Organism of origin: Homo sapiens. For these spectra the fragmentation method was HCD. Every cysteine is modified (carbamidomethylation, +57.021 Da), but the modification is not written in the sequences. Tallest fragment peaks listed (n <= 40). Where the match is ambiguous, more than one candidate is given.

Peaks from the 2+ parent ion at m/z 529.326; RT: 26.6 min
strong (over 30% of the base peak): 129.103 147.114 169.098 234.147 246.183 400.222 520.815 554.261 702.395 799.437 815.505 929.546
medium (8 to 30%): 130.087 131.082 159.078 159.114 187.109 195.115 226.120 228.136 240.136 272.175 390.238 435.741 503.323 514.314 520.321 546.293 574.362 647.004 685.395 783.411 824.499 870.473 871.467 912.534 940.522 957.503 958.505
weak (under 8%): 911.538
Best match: KNLQALGVSK
Probability correct: 99%
Lower-ranked matches: none
PTMs: none
Calculated monoisotopic mass: 1056.6291 Da
Intensity explained: 46%
Backbone bonds with an ion: 7 of 9
Source protein: tRNA wybutosine-synthesizing protein 2 homolog (TRMT12, Q53H54)
Protein's organism: Homo sapiens
Residues whose order the peaks leave open: L3-Q4, G7-V8
Identified fragments:
129.103  y1-H2O
929.546  y9
234.147  y2
147.114  y1
815.505  y8
520.815  prec-NH3^2
574.362  y6
390.238  y4
130.087  y1-NH3
824.499  b8
503.323  y5
226.120  b2-NH3
520.321  prec-H2O^2
912.534  b9 M+1
685.395  y7-NH3
911.538  b9